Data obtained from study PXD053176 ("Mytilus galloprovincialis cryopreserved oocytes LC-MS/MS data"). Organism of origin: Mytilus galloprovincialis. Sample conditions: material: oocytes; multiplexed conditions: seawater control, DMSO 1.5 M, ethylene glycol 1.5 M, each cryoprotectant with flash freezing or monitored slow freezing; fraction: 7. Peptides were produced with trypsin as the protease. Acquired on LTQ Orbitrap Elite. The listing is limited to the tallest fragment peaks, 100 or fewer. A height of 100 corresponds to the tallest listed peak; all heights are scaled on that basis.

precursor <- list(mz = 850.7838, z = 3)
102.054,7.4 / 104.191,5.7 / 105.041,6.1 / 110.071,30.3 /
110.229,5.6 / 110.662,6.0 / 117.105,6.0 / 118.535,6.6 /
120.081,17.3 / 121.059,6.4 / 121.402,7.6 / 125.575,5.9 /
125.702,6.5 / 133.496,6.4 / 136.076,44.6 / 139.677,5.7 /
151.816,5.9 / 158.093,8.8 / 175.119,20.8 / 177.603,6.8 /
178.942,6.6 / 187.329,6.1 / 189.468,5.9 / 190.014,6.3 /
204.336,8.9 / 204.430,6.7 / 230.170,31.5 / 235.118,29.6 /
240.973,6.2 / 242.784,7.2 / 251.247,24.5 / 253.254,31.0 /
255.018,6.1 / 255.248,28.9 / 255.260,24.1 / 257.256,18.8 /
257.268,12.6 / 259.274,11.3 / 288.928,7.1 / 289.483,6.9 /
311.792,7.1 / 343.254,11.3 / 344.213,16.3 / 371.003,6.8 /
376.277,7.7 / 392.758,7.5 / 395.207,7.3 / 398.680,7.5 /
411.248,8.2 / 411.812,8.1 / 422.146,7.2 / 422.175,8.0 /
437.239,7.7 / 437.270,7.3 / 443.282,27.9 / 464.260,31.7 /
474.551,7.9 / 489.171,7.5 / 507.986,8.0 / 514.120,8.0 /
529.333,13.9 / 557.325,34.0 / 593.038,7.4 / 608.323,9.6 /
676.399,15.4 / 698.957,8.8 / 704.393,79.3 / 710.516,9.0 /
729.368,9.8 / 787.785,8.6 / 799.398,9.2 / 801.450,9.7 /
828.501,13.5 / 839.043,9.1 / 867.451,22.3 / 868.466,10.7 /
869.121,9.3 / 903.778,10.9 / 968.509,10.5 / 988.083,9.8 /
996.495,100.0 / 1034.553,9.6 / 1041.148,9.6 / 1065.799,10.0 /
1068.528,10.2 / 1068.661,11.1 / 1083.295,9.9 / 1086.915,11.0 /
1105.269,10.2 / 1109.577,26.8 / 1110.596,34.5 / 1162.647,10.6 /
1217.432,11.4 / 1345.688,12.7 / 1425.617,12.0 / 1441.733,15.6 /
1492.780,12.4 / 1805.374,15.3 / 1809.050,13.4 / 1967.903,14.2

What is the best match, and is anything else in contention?
[+229.1629]-NVNFYELPPHIYAIADAAFR [99%]

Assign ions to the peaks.
imm. E at 102.054, imm. H at 110.071, imm. F at 120.081, imm. Y at 136.076, y(1)-NH3 at 158.093, y(1) at 175.119, intact tag at 230.170, b(1) at 344.213, internal ELPP at 437.239, b(2) at 443.282, y(4) at 464.260, a(3) at 529.333, b(3) at 557.325, internal PPHIY at 608.323, a(4) at 676.399, b(4) at 704.393, b(5) at 867.451, a(6) at 968.509, b(6) at 996.495, b(7) at 1109.577, y(10) at 1110.596